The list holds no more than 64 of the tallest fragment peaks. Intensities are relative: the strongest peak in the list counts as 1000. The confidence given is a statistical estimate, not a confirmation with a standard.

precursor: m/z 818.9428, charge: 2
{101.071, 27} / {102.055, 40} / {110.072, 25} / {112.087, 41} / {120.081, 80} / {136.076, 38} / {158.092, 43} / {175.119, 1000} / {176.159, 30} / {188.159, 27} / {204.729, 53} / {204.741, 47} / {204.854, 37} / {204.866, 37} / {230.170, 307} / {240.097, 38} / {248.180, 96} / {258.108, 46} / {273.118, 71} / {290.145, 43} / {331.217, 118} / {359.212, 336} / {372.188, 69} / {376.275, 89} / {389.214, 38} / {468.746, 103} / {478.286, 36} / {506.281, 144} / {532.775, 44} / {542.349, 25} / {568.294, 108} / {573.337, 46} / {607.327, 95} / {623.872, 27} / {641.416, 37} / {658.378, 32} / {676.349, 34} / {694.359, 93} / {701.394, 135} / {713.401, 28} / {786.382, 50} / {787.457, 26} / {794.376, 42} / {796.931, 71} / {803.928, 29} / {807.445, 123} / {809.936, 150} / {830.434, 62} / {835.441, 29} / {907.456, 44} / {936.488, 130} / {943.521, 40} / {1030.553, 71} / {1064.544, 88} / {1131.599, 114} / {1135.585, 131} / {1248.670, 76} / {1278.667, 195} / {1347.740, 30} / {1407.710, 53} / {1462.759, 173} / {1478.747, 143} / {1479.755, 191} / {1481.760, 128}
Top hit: [TMT6plex]-EFTSIEQAIVDR
Confidence in the match: confident
Mods: a TMT 6/10/11-plex tag on the N-terminus; Chemical formula: C69[13C]4H118N17[15N]O24; Calculated monoisotopic mass: 1635.8671 Da; Precursor error: +2.4 ppm; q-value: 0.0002; From protein: Flagellar motor switch protein FliM (fliM, A0A6P1ZF05); Taxon: Oceanidesulfovibrio marinus; Precursor neutral mass: 1635.871 Da; Residues whose order the peaks leave open: none
Peaks accounted for:
{101.071, 27} Q immonium / {102.055, 40} E immonium / {110.072, 25} ? / {112.087, 41} R-17 immonium / {120.081, 80} F immonium / {136.076, 38} ? / {158.092, 43} y1-17 / {175.119, 1000} y1 / {176.159, 30} ? / {188.159, 27} ? / {204.729, 53} ? / {204.741, 47} ? / {204.854, 37} ? / {204.866, 37} ? / {230.170, 307} tag ion / {240.097, 38} internal EQ-18 / {248.180, 96} ? / {258.108, 46} internal EQ / {273.118, 71} y2-17 / {290.145, 43} y2 / {331.217, 118} a1 / {359.212, 336} b1 / {372.188, 69} y3-17 / {376.275, 89} ? / {389.214, 38} y3 / {468.746, 103} ? / {478.286, 36} a2 / {506.281, 144} b2 / {532.775, 44} ? / {542.349, 25} ? / {568.294, 108} ? / {573.337, 46} y5 / {607.327, 95} b3 / {623.872, 27} ? / {641.416, 37} ? / {658.378, 32} ? / {676.349, 34} b4-18 / {694.359, 93} b4 / {701.394, 135} y6 / {713.401, 28} ? / {786.382, 50} ? / {787.457, 26} ? / {794.376, 42} ? / {796.931, 71} ? / {803.928, 29} ? / {807.445, 123} b5 / {809.936, 150} prec-18^2 / {830.434, 62} y7 / {835.441, 29} ? / {907.456, 44} ? / {936.488, 130} b6 / {943.521, 40} y8 / {1030.553, 71} y9 / {1064.544, 88} b7 / {1131.599, 114} y10 / {1135.585, 131} b8 / {1248.670, 76} b9 / {1278.667, 195} y11 / {1347.740, 30} b10 / {1407.710, 53} ? / {1462.759, 173} b11 / {1478.747, 143} ? / {1479.755, 191} ? / {1481.760, 128} ?

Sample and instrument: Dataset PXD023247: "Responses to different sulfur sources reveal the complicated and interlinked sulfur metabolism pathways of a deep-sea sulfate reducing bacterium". Organism: Oceanidesulfovibrio marinus. Experimental condition: run type: fraction series; strain: CS1; material: cells. Proteolytic enzyme: trypsin. The instrument was Q Exactive Plus, and the fragmentation method was HCD.